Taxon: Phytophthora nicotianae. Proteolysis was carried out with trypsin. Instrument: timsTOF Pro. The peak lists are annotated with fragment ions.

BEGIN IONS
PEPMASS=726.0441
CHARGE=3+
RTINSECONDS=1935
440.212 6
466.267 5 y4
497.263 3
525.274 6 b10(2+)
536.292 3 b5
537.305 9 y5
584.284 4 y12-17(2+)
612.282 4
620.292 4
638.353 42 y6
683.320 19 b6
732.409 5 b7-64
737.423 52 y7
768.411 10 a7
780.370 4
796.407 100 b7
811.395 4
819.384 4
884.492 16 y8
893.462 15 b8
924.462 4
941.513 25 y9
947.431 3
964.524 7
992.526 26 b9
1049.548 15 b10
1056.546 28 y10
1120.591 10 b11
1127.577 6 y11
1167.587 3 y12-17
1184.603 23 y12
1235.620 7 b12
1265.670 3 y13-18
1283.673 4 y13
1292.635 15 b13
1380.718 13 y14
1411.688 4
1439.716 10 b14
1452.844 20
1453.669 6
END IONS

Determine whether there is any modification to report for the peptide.
Yes. The peptide carries the following: oxidation on M6.

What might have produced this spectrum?
AIVHDM(+15.99)LPVGADGFVTAYVGK
Est. probability: 99%

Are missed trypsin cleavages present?
No site was missed.

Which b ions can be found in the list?
b5, b6, b7, b8, b9, b10, b11, b12, b13 and b14.

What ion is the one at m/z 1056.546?
The signal at m/z 1056.546 corresponds to y10, namely the last 10 residues (DGFVTAYVGK), charge 1+.